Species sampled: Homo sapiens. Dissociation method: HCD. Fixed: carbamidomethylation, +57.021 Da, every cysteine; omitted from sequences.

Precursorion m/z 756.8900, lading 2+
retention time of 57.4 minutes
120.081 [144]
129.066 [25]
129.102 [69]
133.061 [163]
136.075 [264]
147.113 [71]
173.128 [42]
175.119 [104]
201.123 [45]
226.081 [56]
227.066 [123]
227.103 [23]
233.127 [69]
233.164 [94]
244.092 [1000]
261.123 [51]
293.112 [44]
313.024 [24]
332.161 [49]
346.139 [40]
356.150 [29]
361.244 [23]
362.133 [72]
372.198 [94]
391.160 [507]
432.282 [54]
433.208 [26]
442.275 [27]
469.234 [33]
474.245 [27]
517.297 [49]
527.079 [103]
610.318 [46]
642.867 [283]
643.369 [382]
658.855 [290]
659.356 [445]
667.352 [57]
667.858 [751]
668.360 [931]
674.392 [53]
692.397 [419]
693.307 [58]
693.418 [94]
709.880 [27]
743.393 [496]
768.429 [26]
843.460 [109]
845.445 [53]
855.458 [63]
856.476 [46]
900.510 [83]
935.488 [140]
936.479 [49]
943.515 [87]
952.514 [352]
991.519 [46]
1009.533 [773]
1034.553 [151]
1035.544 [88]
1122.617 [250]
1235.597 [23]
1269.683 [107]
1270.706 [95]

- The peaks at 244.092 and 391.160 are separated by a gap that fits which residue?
  gap=147.068; residue=phenylalanine (F); residue mass=147.068

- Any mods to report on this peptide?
  The answer is no.

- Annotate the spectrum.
  120.081 (immonium F), 129.102 (y1-H2O), 136.075 (immonium Y), 147.113 (y1), 226.081 (b2-H2O), 227.066 (b2-NH3), 233.127 (int PY-CO), 244.092 (b2), 261.123 (int PY), 332.161 (int PYA), 361.244 (y3), 391.160 (b3), 432.282 (y4), 433.208 (int PYAT), 674.392 (y6-H2O), 692.397 (y6), 855.458 (y7), 935.488 (y8-NH3), 952.514 (y8), 991.519 (y9-H2O), 1009.533 (y9), 1122.617 (y10), 1269.683 (y11)

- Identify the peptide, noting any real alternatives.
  {"DQFLGPYPYATLK": "99%"}

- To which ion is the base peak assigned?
  At m/z 244.092 the ion is b2, which denotes the first 2 residues (DQ), charge 1+.

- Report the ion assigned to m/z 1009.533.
  At m/z 1009.533: y9, corresponding to the last 9 residues (GPYPYATLK), charge 1+.

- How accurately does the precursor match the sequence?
  Theoretical m/z 756.8903; mass error -0.4 ppm.

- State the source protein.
  Protein AAR2 homolog (AAR2, Q9Y312), residues 119 to 131.